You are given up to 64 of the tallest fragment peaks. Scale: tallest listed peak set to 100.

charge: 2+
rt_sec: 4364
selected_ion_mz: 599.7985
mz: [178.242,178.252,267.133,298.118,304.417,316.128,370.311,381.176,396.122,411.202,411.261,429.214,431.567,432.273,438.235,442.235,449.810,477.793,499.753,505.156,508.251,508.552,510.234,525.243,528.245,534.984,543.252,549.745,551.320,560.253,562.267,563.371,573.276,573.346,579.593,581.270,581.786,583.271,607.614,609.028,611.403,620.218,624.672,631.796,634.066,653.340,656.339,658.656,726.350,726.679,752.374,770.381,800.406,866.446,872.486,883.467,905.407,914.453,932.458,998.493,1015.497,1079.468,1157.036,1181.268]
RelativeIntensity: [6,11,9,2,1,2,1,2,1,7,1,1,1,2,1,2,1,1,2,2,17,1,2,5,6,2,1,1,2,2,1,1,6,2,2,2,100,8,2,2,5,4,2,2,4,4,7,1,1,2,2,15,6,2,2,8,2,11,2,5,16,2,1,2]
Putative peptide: EWLNKFNTF - 0.99
PTMs: none
Chemical formula: C58H79N13O15
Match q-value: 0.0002
Protein match: Ubiquitin carboxyl-terminal hydrolase 20 (USP20, Q9Y2K6)
Organism: Homo sapiens
Measured neutral mass: 1197.582 Da
Matched peaks:
267.13,y2
381.18,y3
528.25,y4
656.34,y5
770.38,y6
883.47,y7
442.24,y7++
316.13,b2
429.21,b3
543.25,b4
932.46,b7
510.23,y4-H2O
752.37,y6-H2O
866.45,y7-NH3
298.12,b2-H2O
411.20,b3-H2O
525.24,b4-H2O
653.34,b5-H2O
800.41,b6-H2O
914.45,b7-H2O
1015.50,b8-H2O
508.25,b8-H2O++

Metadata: Biological source: Homo sapiens. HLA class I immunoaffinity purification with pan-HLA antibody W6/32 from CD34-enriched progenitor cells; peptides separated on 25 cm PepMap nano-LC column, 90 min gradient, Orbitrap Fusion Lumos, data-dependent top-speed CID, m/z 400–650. Sample conditions: material: CD34-enriched hematopoietic progenitor cells from mobilized blood; clinical group: benign (no hematological malignancy); extract: HLA class I peptides (W6/32 immunoaffinity); method: nano-LC-MS/MS, Orbitrap Fusion Lumos, CID, positive. Which protease was used? None; the peptides were measured undigested. Fragmentation used: CID.